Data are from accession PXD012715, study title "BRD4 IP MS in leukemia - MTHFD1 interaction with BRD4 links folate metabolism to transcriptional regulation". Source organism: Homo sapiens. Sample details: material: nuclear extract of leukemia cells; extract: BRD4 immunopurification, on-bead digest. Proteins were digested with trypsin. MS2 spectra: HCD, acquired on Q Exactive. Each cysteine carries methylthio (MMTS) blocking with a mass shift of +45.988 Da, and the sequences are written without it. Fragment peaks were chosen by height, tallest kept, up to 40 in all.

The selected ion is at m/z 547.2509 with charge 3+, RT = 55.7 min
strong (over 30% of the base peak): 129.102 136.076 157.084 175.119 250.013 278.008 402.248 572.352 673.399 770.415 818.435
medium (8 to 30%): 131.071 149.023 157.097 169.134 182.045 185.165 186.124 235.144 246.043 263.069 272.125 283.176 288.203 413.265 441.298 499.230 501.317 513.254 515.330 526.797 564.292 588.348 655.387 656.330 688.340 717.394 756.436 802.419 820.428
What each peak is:
175.119 → y(1) +R
288.203 → y(2) +L
402.248 → y(3) +N
515.330 → y(4) +I
572.352 → y(5) +G
673.399 → y(6) +T
820.428 → y(7) +M(ox)
157.097 → b(2) +GV
272.125 → b(3) +D
655.387 → y(6)-H2O
756.436 → y(7)-CH4SO
802.419 → y(7)-H2O
129.102 → a(2)
263.069 → internal DM(ox)
Hits:
#1 GVDM(ox)EGSQM(ox)TGINLR, 99%
Mods: oxidation on M4 and oxidation on M9
Formula: C64H110N20O26S2
Calculated mass: 1638.7342 Da
Precursor mass error: -2.0 ppm
Protein's organism: Homo sapiens
Observed mass: 1638.731 Da
Stretches of unproven order: G1-V2, M4-Q8